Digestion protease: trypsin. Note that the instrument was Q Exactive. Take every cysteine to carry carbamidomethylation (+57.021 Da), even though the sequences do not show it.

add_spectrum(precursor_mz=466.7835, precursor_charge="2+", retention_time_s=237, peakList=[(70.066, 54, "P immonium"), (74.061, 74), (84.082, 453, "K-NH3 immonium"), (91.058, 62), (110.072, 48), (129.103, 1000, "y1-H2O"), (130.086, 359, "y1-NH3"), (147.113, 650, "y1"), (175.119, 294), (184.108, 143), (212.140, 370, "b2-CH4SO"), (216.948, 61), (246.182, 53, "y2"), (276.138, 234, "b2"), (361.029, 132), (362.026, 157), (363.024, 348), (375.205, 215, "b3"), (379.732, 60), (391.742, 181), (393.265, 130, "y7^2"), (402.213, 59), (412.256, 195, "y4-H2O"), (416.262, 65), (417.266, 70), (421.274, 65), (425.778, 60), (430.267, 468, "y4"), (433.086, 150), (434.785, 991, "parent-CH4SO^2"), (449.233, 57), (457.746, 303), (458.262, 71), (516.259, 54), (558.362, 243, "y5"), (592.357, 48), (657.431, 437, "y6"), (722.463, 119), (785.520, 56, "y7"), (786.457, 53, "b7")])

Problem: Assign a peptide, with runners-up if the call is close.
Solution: M(ox)KVKPSVK
Confidence: confident

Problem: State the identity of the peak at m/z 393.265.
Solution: Ion y7^2 is the peak at m/z 393.265: the last 7 residues (KVKPSVK), charge 2+.

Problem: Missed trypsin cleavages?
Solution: 1: after K2.